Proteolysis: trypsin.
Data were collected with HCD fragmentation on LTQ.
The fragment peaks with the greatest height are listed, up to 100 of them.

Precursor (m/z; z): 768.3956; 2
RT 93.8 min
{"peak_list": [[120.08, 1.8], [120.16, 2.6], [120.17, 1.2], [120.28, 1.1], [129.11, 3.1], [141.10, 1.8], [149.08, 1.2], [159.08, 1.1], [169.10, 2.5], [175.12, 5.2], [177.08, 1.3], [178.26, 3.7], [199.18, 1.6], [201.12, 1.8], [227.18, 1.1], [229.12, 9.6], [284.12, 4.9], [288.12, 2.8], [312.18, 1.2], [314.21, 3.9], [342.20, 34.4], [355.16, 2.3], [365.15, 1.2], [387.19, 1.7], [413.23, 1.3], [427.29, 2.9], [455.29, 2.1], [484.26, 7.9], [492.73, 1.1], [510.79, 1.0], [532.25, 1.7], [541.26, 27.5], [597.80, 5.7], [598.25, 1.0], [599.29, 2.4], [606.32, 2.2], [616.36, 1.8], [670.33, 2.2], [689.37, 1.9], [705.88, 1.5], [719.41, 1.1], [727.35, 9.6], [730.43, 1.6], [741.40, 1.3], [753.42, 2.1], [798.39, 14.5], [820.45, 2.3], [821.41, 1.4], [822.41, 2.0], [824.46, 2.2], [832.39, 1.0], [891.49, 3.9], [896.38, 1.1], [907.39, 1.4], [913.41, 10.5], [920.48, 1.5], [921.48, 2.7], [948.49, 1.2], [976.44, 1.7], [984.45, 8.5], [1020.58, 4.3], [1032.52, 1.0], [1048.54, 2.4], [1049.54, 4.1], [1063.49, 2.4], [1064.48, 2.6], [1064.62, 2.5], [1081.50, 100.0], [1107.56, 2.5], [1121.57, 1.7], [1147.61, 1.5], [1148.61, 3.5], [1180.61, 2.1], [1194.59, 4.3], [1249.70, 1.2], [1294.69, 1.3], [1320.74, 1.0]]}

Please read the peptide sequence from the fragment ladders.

The precursor at m/z 768.3956, charge 2+, has a neutral mass of 1534.777 Da.

In the y series, reading runs from the C-terminus and begins at water plus a proton (19.018):
y1 175.12: +156.10 = R
y2 312.18: +137.06 = H
y3 413.23: +101.05 = T
y4 484.26: +71.03 = A
y5 599.29: +115.03 = D
y6 670.33: +71.04 = A
y7 727.35: +57.02 = G
y8 798.39: +71.04 = A
y9 913.41: +115.02 = D
y10 984.45: +71.04 = A
y11 1081.50: +97.05 = P
y12 1194.59: +113.09 = L/I
Last y ion to whole peptide (MH+): 341.19 = unidentified residues

b series | from N-terminus | start H+ (1.007):
b2 229.12: +228.11 = a mass that would fit D + L/I, or E + V, or M + P
b3 342.20: +113.08 = L/I
b4 455.29: +113.09 = L/I

Reading, N- to C-terminus: <228.11>LLPADAGADATHR (unresolved stretches are given as masses). L is written for L/I.

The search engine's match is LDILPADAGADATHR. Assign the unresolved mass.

The gap of 228.11 is LD, calculated 228.111.
Total: 1534.774 Da calculated, 1534.777 Da from the precursor.

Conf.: 99%
Peaks accounted for:
internal PA-CO: 141.10
internal PA: 169.10
y1+: 175.12
internal IL-CO: 199.18
a2+: 201.12
internal IL: 227.18
b2+: 229.12
internal PAD: 284.12
internal DAT: 288.12
y2+: 312.18
a3+: 314.21
b3+: 342.20
internal PADA: 355.16
y3+: 413.23
a4+: 427.29
b4+: 455.29
y4+: 484.26
y10++: 492.73
y11-H2O++: 532.25
y11++: 541.26
y12++: 597.80
y5+: 599.29
y6+: 670.33
y7+: 727.35
y8+: 798.39
y9-NH3+: 896.38
y9+: 913.41
y10+: 984.45
y11-H2O+: 1063.49
y11-NH3+: 1064.48
y11+: 1081.50
y12+: 1194.59